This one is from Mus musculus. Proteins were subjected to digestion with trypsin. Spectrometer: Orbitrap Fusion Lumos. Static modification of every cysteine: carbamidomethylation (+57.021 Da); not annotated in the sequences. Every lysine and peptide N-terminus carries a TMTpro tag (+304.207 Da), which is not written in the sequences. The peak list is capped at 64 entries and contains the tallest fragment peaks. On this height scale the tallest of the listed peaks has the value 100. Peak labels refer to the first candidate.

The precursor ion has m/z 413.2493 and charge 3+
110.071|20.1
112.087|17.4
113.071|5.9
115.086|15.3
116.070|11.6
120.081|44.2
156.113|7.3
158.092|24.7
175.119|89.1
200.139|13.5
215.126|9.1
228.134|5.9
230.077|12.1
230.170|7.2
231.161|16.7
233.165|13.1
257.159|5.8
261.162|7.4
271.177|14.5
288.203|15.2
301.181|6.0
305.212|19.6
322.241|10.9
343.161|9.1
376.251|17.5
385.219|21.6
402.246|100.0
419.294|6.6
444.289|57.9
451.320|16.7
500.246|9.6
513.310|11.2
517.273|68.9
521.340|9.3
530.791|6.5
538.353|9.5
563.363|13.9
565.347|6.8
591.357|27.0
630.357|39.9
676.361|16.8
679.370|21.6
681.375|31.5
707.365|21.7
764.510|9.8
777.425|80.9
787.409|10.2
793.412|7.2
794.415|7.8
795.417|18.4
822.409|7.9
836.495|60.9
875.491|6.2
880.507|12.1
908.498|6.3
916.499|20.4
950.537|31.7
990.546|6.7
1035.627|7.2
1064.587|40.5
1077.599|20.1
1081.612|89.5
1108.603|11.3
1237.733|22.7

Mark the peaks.
175.12 (y1+ +R), 288.20 (y2+ +L), 402.25 (y3+ +N), 517.27 (y4+ +D), 630.36 (y5+ +I), 777.43 (y6+ +F), 231.16 (b1++ +R), 836.50 (b4+ +FID), 950.54 (b5+ +N), 158.09 (y1-NH3+), 271.18 (y2-NH3+), 385.22 (y3-NH3+), 500.25 (y4-NH3+), 591.36 (b2-NH3+), 1237.73 (p+), 200.14 (int NL-CO), 228.13 (int NL), 230.08 (int DN), 233.17 (int FI-CO), 261.16 (int FI), 343.16 (int IDN), 112.09 (R-NH3 immonium), 120.08 (F immonium), 305.21 (intact tag)

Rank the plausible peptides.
{"RFIDNLR": 0.99}

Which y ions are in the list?
y1, y2, y3, y4, y5 and y6.

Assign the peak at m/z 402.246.
What appears at m/z 402.246 is y3+, namely the last 3 residues (NLR), charge 1+.

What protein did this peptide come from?
Collagen alpha-1(VI) chain (Col6a1, Q04857), residues 67 to 73.

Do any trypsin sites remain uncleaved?
1; cleavage was missed after R1.